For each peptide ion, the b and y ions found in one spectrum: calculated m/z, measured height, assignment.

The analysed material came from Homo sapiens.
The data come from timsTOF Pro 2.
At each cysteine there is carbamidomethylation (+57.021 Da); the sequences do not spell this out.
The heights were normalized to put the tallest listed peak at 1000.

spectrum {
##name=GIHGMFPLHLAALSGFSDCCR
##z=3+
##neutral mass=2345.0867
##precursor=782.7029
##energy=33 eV
308.172|471 [b_3]
422.657|741 [y_6++]
494.684|844 [y_8++]
495.753|561 [b_9++]
496.234|408 [b_5]
552.295|1000 [b_10++]
587.813|443 [b_11++]
610.207|395 [y_4]
623.332|748 [b_12++]
643.302|118 [b_6]
679.874|609 [b_13++]
697.239|502 [y_5]
723.390|356 [b_14++]
747.335|554 [y_13++]
751.900|443 [b_15++]
825.435|225 [b_16++]
844.308|256 [y_6]
852.403|325 [y_15++]
853.439|156 [b_8]
901.329|287 [y_7]
988.361|395 [y_8]
991.458|381 [y_17++]
1019.968|301 [y_18++]
1101.445|387 [y_9]
1172.482|142 [y_10]
1243.519|111 [y_11]
}

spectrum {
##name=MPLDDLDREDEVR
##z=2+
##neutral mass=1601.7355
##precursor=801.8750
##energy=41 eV
274.187|494 [y_2]
403.230|1000 [y_3]
457.212|428 [b_4]
518.257|633 [y_4]
572.238|450 [b_5]
647.299|572 [y_5]
800.349|583 [b_7]
803.401|50 [y_6]
918.428|50 [y_7]
956.451|328 [b_8]
1085.493|428 [b_9]
1200.520|344 [b_10]
1261.566|411 [y_10]
1329.563|217 [b_11]
1374.650|372 [y_11]
}

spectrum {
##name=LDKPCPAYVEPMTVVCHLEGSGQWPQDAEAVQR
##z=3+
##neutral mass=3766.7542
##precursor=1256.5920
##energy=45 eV
357.213|573 [b_3]
454.266|135 [b_4]
602.326|1000 [y_5]
673.363|618 [y_6]
1044.518|298 [b_9]
1056.010|573 [b_18++]
1199.580|376 [y_10]
1249.581|1000 [y_22++]
1378.137|427 [b_24++]
}

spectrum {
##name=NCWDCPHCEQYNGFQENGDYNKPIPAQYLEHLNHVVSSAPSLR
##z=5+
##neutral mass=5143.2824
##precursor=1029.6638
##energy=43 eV
472.288|763 [y_4]
543.325|1000 [y_5]
630.357|741 [y_6]
736.218|333 [b_5]
775.766|452 [b_11++]
816.457|437 [y_8]
934.832|304 [b_14++]
1052.585|281 [y_10]
1148.915|852 [b_18++]
1164.627|881 [y_21++]
}

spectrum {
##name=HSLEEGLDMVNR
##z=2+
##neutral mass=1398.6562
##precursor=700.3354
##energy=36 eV
467.225|594 [b_4]
519.271|1000 [y_4]
596.267|881 [b_5]
747.382|741 [y_6]
766.373|315 [b_7]
804.403|594 [y_7]
881.400|518 [b_8]
933.446|573 [y_8]
1012.440|545 [b_9]
1062.488|413 [y_9]
1175.573|539 [y_10]
1225.552|539 [b_11]
1262.604|357 [y_11]
}

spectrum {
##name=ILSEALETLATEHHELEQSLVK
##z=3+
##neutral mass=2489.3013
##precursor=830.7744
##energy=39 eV
227.175|370 [b_2]
314.207|906 [b_3]
446.297|492 [y_4]
514.287|569 [b_5]
574.356|359 [y_5]
627.371|348 [b_6]
674.846|520 [y_11++]
703.398|680 [y_6]
725.370|956 [y_12++]
756.414|304 [b_7]
760.889|536 [y_13++]
816.483|381 [y_7]
817.431|630 [y_14++]
857.461|232 [b_8]
867.955|967 [y_15++]
932.476|1000 [y_16++]
945.525|326 [y_8]
989.018|652 [y_17++]
1024.537|354 [y_18++]
1082.584|365 [y_9]
1089.058|602 [y_19++]
1132.574|619 [y_20++]
1172.605|171 [b_21++]
1189.116|823 [y_21++]
1219.643|448 [y_10]
1633.854|321 [y_14]
}

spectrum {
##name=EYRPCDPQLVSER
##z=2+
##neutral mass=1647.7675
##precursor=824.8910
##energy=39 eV
449.214|208 [b_3]
603.346|350 [y_5]
821.325|1000 [b_6]
828.457|157 [y_7]
1200.568|249 [y_10]
1258.589|203 [b_10]
}